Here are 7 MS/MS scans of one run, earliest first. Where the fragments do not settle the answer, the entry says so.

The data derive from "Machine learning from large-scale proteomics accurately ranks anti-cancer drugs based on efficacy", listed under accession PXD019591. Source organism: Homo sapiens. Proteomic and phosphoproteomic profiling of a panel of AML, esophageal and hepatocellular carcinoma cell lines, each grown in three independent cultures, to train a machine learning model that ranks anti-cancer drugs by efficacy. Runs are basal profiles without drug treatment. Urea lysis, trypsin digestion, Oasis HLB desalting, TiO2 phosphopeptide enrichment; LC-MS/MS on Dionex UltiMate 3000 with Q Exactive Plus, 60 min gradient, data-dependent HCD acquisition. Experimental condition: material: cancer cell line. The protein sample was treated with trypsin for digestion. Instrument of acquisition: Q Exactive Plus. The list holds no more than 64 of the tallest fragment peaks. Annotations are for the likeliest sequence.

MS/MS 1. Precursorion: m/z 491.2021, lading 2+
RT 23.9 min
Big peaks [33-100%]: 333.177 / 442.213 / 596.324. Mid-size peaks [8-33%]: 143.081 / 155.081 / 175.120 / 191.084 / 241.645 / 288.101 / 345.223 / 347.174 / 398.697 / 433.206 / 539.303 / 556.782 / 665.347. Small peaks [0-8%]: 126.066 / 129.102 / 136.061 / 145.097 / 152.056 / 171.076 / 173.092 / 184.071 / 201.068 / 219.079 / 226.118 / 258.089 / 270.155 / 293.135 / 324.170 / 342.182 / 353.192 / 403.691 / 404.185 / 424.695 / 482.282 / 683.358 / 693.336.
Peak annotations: 175.12 -> y1 +R; 345.22 -> y3 +GL; 482.28 -> y4 +H; 241.65 -> y4^2+; 539.30 -> y5 +G; 270.16 -> y5^2+; 596.32 -> y6 +G; 219.08 -> b2 +SM; 665.35 -> y7-98; 333.18 -> y7-98^2+; 398.70 -> y8-98^2+; 201.07 -> b2-18; 288.10 -> b3-98; 191.08 -> a2; 442.21 -> parent-98^2+
Rank 1: SMS(+79.97)GGHGLR
ID confidence: 95%
Not ruled out: n/a
Intensity explained: 73%
Measured neutral mass: 980.390 Da

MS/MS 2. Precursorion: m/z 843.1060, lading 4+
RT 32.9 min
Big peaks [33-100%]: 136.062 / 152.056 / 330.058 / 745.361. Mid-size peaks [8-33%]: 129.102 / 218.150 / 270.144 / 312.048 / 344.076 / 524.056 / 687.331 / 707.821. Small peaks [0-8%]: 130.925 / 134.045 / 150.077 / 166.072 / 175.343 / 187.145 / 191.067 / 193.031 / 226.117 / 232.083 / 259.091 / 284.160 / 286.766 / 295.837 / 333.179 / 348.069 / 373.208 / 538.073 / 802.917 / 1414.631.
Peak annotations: 218.15 -> y2 +AK; 333.18 -> y3 +D; 687.33 -> y6 +PQE; 1414.63 -> y12; 707.82 -> y12^2+; 129.10 -> y1-18; 270.14 -> b3-18
Rank 1: VSTLAGPSSDDENEEES(+79.97)KPEKEDEPQEDAK
ID confidence: 15%
Not ruled out: VS(+79.97)TLAGPSSDDENEEESKPEKEDEPQEDAK (prob. 15%); VSTLAGPS(+79.97)SDDENEEESKPEKEDEPQEDAK (prob. 10%); VSTLAGPSS(+79.97)DDENEEESKPEKEDEPQEDAK (prob. 10%); none of these (prob. 50%)
Localization is not certain.
Measured neutral mass: 3368.395 Da

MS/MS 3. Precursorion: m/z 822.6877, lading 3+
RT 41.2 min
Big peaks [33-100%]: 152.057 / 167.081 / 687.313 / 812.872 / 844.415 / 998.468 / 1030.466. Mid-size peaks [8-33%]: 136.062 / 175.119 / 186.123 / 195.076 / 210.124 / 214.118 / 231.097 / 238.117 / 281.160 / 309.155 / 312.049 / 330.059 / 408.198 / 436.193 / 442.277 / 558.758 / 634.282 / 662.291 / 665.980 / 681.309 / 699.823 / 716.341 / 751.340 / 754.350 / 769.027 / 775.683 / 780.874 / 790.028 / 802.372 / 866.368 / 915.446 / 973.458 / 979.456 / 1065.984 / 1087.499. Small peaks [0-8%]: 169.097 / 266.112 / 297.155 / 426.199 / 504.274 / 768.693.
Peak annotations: 175.12 -> y1 +R; 751.34 -> y6; 866.37 -> y7 +D; 979.46 -> y8 +L; 558.76 -> y9^2+ +H; 699.82 -> y13^2+; 812.87 -> y15^2+ +PE; 1030.47 -> y20^2+; 1065.98 -> y21^2+ +A; 802.37 -> y7-64; 780.87 -> y15-64^2+; 998.47 -> y20-64^2+; 238.12 -> b3-98; 309.16 -> b4-98; 790.03 -> parent-98^3+; 436.19 -> int(PGSGH)
Rank 1: AS(+79.97)PAPGSGHPEGPGAHLDM(+15.99)NSLDR
ID confidence: 90%
Not ruled out: n/a
Intensity explained: 45%
Measured neutral mass: 2465.041 Da

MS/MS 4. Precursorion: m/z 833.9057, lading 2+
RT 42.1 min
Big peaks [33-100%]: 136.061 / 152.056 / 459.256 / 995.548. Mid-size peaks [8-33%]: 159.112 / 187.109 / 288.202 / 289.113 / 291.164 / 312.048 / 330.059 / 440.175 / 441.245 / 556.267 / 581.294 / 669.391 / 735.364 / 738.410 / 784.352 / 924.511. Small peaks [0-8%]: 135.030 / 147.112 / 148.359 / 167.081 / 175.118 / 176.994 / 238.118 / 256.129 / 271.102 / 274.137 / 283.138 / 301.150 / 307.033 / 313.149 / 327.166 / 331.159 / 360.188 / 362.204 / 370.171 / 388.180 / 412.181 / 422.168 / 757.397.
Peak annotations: 147.11 -> y1 +K; 291.16 -> y3 +GS; 362.20 -> y4 +A; 459.26 -> y5 +P; 669.39 -> y7 +PI; 187.11 -> b2 +SV; 274.14 -> b3 +S; 441.25 -> y5-18; 738.41 -> y8-98; 924.51 -> y10-98; 995.55 -> y11-98; 256.13 -> b3-18; 556.27 -> b6-18; 159.11 -> a2; 271.10 -> int(SSN-18); 283.14 -> int(SNV-18); 289.11 -> int(SSN); 301.15 -> int(SNV); 313.15 -> int(PAGS); 388.18 -> int(VSSN)
Rank 1: SVSSNVASVS(+79.97)PIPAGSK
ID confidence: 95%
Not ruled out: n/a
Intensity explained: 55%
Measured neutral mass: 1665.797 Da

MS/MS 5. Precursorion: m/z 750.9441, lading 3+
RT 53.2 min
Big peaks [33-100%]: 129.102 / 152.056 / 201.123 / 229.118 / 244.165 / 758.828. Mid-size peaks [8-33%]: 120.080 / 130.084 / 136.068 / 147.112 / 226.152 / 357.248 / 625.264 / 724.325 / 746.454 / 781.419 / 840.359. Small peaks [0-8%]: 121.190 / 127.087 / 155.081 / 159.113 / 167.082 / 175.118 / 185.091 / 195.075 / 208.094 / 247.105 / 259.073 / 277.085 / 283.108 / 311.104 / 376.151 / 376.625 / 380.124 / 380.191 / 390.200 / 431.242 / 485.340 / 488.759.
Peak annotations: 147.11 -> y1 +K; 244.17 -> y2 +P; 357.25 -> y3 +L; 485.34 -> y4 +K; 746.45 -> y6 +FN; 431.24 -> y7^2+ +D; 488.76 -> y8^2+ +D; 229.12 -> b2 +VE; 376.15 -> b3 +M(+15.99); 129.10 -> y1-18; 130.08 -> y1-17; 226.15 -> y2-18; 724.33 -> y13-98^2+; 201.12 -> a2; 259.07 -> int(EM(+15.99)-18); 277.09 -> int(EM(+15.99)); 283.11 -> int(M(+15.99)Y-28); 311.10 -> int(M(+15.99)Y); 120.08 -> imm F
Rank 1: VEM(+15.99)YS(+79.97)GS(+79.97)DDDDDFNKLPK
ID confidence: 65%
Not ruled out: VEM(+15.99)Y(+79.97)SGS(+79.97)DDDDDFNKLPK (prob. 25%); VEM(+15.99)Y(+79.97)S(+79.97)GSDDDDDFNKLPK (prob. 5%)
Localization is not certain.
Measured neutral mass: 2249.810 Da

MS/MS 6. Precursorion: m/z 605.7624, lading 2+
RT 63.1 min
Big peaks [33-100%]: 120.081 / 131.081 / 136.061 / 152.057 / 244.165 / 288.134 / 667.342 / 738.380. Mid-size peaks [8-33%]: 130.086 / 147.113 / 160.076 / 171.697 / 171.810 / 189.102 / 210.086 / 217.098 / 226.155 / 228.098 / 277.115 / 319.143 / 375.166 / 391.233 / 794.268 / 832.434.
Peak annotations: 147.11 -> y1 +K; 244.17 -> y2 +P; 391.23 -> y3 +F; 667.34 -> y5 +FE; 738.38 -> y6 +A; 130.09 -> y1-17; 226.16 -> y2-18; 228.10 -> b3-98; 375.17 -> b4-98; 131.08 -> a2; 277.12 -> int(FE); 120.08 -> imm F
Rank 1: SAS(+79.97)FAFEFPK
ID confidence: 50%
Not ruled out: S(+79.97)ASFAFEFPK (prob. 45%)
Localization is not certain.
Measured neutral mass: 1209.510 Da

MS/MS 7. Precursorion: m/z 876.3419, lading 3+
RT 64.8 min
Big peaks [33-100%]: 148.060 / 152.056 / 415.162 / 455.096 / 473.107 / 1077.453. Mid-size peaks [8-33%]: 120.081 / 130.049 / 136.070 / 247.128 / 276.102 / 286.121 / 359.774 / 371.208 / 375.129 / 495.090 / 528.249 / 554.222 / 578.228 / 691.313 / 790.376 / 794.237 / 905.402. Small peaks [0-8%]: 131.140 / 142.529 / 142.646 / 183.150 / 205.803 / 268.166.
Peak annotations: 148.06 -> y1 +E; 247.13 -> y2 +V; 268.17 -> b3 +LPG; 528.25 -> b5 +ME; 691.31 -> b6 +Y; 790.38 -> b7 +V; 905.40 -> b8 +D; 1077.45 -> b10 +GD; 130.05 -> y1-18; 183.15 -> a2; 286.12 -> int(PGM); 415.16 -> int(PGME); 578.23 -> int(PGMEY); 120.08 -> imm F
Rank 1: LPGMEYVDGDFQC(+57.02)HTFDS(+79.97)SNVE
ID confidence: 40%
Not ruled out: LPGMEYVDGDFQC(+57.02)HTFDSS(+79.97)NVE (prob. 30%); LPGMEYVDGDFQC(+57.02)HT(+79.97)FDSSNVE (prob. 20%)
Localization is not certain.
Measured neutral mass: 2626.004 Da